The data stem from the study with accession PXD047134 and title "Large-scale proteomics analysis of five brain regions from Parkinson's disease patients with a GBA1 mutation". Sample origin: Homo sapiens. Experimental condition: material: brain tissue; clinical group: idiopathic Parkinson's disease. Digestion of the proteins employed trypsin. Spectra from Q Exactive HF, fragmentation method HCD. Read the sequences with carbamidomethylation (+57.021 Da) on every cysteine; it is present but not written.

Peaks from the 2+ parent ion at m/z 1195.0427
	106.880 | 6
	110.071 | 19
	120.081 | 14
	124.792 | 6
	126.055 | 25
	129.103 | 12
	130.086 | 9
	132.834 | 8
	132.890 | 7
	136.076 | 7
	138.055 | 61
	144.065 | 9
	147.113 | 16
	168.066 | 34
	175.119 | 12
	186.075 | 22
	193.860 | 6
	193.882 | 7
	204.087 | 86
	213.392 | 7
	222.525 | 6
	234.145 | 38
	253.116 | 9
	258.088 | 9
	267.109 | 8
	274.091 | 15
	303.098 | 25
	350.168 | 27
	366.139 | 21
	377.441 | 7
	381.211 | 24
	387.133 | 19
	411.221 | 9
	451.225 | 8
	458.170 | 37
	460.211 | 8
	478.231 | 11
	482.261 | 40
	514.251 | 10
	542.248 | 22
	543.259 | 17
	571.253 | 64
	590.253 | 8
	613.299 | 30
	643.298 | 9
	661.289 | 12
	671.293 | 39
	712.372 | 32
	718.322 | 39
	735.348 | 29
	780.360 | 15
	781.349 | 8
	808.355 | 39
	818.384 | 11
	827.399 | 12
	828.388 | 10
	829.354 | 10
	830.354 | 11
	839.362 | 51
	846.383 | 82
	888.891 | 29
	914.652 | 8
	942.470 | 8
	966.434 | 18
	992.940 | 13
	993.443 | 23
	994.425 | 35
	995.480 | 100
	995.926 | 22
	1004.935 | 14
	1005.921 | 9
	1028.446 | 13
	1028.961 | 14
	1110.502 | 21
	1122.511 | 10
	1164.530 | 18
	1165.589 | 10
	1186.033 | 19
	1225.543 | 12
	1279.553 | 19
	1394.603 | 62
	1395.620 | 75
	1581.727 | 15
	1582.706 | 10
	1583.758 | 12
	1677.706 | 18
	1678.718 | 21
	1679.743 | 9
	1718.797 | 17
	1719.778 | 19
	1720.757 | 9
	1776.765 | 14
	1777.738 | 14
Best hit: FWAHEHWGLDDPADVMTFSK (prob. 99%)
Modified residues: none
Theoretical neutral mass: 2388.0634 Da
Error: +3.1 ppm
Source protein: 4-aminobutyrate aminotransferase, mitochondrial (ABAT, P80404)
Protein positions: 338-357
Organism: Homo sapiens
Fragment ions: 110.071 [H immonium], 120.081 [F immonium], 129.103 [y1-18], 130.086 [y1-17], 147.113 [y1], 234.145 [y2], 267.109 [int. HE], 381.211 [y3], 482.261 [y4], 542.248 [b4], 613.299 [y5], 643.298 [a5], 661.289 [y12-17(2+)], 671.293 [b5], 712.372 [y6], 780.360 [a6], 808.355 [b6], 827.399 [y7], 830.354 [b14-18(2+)], 839.362 [b14(2+)], 888.891 [b15(2+)], 966.434 [a7], 992.940 [y17(2+)], 993.443 [y17(2+) isotope], 994.425 [b7], 995.480 [y9], 995.926 [b17-18(2+)], 1004.935 [b17(2+)], 1028.446 [y18(2+)], 1110.502 [y10], 1164.530 [b9], 1186.033 [precursor-18(2+)], 1225.543 [y11], 1279.553 [b10], 1394.603 [b11], 1395.620 [y13], 1581.727 [y14], 1677.706 [b14], 1678.718 [b14 isotope], 1718.797 [y15], 1776.765 [b15]